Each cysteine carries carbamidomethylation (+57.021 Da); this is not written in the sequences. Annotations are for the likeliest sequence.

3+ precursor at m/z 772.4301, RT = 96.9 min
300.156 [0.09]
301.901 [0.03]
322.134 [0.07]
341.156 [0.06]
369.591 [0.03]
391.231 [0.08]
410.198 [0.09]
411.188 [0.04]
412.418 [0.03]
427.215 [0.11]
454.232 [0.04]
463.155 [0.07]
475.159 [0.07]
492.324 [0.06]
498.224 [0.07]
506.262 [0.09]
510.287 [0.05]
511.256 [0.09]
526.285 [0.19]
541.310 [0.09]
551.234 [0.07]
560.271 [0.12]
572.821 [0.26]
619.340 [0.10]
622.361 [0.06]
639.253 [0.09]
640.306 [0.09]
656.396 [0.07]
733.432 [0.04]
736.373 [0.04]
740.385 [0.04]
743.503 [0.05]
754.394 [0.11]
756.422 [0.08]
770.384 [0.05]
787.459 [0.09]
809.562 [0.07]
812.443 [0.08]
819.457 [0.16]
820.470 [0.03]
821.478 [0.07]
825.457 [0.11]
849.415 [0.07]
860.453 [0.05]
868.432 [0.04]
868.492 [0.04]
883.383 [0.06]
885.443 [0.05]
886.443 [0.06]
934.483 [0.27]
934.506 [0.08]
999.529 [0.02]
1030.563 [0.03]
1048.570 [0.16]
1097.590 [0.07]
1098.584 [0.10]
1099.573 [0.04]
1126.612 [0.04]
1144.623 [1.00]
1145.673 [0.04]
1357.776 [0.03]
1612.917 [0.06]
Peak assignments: [(391.231, "y3"), (427.215, "int. PLDT"), (506.262, "y4"), (526.285, "int. PLDTV"), (572.821, "y10²⁺"), (619.340, "y5"), (622.361, "y11²⁺"), (740.385, "b14-NH3²⁺"), (812.443, "b8-H2O"), (819.457, "y7"), (934.483, "y8"), (1030.563, "y9-NH3"), (1126.612, "y10-H2O"), (1144.623, "y10")]
Possible peptides:
  LSAIMEKGELVPLDTVLDMLK: good, 90%
Modifications: none
Elemental formula: C103H179N23O32S2
Mass error: +6.8 ppm
Cleavages seen: 7 of 20
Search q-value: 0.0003
Observed mass: 2314.268 Da
Order not fixed by the main ion series: L1-L10, P12-L13, T15-V16, M19-K21

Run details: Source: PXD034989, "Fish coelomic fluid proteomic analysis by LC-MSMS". Cleaved with trypsin. Acquisition was done on timsTOF Pro.